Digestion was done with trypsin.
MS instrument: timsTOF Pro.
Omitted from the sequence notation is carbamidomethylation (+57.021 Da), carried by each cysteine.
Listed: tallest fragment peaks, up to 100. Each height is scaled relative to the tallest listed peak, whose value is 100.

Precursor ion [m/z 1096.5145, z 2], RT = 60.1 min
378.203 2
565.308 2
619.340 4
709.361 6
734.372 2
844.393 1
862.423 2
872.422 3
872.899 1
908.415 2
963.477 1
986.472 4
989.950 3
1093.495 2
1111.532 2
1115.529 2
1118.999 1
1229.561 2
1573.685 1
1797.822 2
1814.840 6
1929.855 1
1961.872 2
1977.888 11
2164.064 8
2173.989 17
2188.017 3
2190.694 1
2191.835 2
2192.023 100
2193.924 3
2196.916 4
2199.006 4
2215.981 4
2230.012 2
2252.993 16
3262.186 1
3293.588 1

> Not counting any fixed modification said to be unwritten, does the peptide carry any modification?
None to report.

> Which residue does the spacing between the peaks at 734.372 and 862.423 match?
Gap: 128.051 | Match: glutamine (Q) | Residue mass: 128.059

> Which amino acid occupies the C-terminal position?
Arginine (R).

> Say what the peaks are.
[(565.308, "y4"), (709.361, "y6"), (872.422, "y7"), (986.472, "y8"), (1115.529, "y9"), (1229.561, "y10"), (1573.685, "y13"), (1814.840, "y16"), (1977.888, "y17"), (378.203, "b3"), (619.340, "b6"), (734.372, "b7"), (862.423, "b8"), (963.477, "b9"), (1797.822, "y16-NH3"), (2192.023, "p")]

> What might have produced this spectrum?
- TLYAGIDQTNENYGSYNIR (99%)